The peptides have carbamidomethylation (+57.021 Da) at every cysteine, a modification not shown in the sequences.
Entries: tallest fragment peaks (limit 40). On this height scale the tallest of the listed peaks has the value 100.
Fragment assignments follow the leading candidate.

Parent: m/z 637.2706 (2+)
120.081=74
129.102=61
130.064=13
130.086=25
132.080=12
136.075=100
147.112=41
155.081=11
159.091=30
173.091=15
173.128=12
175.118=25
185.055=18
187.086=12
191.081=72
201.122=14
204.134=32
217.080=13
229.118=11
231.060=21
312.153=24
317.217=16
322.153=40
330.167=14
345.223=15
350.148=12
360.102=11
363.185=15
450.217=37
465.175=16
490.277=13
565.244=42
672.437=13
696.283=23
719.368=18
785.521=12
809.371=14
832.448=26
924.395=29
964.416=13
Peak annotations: 147.112 = y1; 363.185 = y3; 450.217 = y4; 565.244 = y5; 696.283 = y6; 809.371 = y7; 924.395 = y8; 350.148 = b2; 465.175 = b3; 129.102 = y1-H2O; 130.086 = y1-NH3; 322.153 = a2; 201.122 = internal DL-CO; 217.080 = internal SE; 229.118 = internal DL; 136.075 = imm. Y; 159.091 = imm. W
Putative peptide: YWDLMN[+0.9840]SSEK - high
Modified residues: deamidation on N6
Chemical formula: C56H80N12O20S
Theoretical neutral mass: 1272.5333 Da
Mass error: -5.2 ppm
Share of listed intensity explained: 52%
Bonds covered: 7 of 9
Source protein: GTP-binding protein 4 (Gtpbp4, Q99ME9)
Location: 416-425
Taxon: Mus musculus
Neutral mass: 1272.527 Da

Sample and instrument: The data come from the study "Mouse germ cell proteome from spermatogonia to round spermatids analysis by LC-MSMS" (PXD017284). Biological source: Mus musculus. Sample details: material: male germ cells; fraction: fraction 1. Enzyme used for proteolysis: trypsin. Tandem mass spectra were obtained on Q Exactive HF by means of HCD fragmentation.